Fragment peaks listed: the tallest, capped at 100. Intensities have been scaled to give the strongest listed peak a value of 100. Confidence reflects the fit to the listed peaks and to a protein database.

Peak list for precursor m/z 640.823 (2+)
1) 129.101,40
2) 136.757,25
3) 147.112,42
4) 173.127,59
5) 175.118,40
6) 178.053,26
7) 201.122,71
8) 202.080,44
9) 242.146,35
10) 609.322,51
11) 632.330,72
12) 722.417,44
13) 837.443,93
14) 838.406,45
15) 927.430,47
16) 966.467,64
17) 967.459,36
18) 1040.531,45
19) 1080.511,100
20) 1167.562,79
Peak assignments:
147.112	y1
609.322	y5
722.417	y6
837.443	y7
966.467	y8
1080.511	y9
1167.562	y10
201.122	b2
129.101	y1-H2O
173.127	a2
202.080	int. SN
Ranked matches:
1. LSNEDLAYVEK, probability 99%
Mods: none
Elemental formula: C56H89N13O21
Calculated mass: 1279.6296 Da
Share of listed intensity explained: 65%
Bonds covered: 7 of 10
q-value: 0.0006
Measured neutral mass: 1279.631 Da

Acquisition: enzyme=trypsin. Spectra were acquired by HCD fragmentation.